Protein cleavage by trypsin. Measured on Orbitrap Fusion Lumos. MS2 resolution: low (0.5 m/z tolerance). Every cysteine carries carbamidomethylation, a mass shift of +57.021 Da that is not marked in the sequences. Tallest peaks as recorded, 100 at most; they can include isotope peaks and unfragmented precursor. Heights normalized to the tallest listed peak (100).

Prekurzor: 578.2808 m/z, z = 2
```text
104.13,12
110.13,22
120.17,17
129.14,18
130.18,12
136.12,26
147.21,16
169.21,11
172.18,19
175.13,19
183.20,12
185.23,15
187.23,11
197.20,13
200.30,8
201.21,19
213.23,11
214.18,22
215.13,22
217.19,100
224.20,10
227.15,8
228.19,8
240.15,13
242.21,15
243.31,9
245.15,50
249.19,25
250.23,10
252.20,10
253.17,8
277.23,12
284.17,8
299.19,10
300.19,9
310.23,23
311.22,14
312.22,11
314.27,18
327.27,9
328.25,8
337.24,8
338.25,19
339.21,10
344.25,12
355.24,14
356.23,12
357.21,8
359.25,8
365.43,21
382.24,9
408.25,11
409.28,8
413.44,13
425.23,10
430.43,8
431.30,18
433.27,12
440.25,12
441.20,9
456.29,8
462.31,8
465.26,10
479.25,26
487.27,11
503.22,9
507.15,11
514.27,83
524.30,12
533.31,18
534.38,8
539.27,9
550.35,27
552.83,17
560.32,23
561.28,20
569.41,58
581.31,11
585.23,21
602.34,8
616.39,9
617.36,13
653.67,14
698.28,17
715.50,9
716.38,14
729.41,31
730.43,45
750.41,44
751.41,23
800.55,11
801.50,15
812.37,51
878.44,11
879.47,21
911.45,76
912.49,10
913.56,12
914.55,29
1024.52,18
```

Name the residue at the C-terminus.
Lysine (K)

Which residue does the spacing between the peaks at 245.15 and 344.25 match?
For a gap of 99.10, the match is valine (V), with residue mass 99.07.

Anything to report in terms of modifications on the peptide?
Negative.

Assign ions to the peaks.
y1-H2O 129.14
immonium Y 136.12
y1 147.21
a2 217.19
b2-H2O 227.15
b2-NH3 228.19
b2 245.15
y2 310.23
b3 344.25
y3 425.23
b4-H2O 440.25
y7²⁺ 456.29
p-H2O²⁺ 569.41
y4 585.23
y5 698.28
y6 812.37
y7 911.45
y7 M+1 912.49
y8 1024.52

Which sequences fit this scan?
MLVNLCDYK 99%

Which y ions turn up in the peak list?
y1, y2, y3, y4, y5, y6, y7 and y8.

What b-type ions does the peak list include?
b2 and b3.

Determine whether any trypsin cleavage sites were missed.
Missed cleavages: none.